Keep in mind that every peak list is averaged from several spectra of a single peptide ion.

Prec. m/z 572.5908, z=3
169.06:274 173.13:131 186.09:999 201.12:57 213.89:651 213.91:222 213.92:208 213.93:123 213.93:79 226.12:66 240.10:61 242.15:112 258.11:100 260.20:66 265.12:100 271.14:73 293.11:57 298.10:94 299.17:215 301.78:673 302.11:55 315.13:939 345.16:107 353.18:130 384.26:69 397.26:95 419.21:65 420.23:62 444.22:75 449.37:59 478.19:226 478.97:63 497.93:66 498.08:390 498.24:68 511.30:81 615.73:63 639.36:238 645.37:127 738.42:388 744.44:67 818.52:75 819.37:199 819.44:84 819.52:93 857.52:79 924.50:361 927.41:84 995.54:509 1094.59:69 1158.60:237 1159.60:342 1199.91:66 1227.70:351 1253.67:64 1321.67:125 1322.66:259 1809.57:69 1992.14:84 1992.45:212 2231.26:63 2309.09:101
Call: NAEYY[Phospho]AWVQNHLK
Confidence: 0.65
Competing matches: NAEY[Phospho]YAWVQNHLK (0.30)
Taxon: Escherichia coli
Matched peaks (first sequence):
b2+ 186.09
b3+ 315.13
y8+ 995.54
y6+ 738.42
y7+ 924.50
b2-NH3+ 169.06
y5+ 639.36
b4+ 478.19
y3+ 397.26
b3-NH3+ 298.10
y4+ 511.30
y2+ 260.20

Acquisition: The sample originates from Escherichia coli. Tandem mass spectra were obtained by HCD.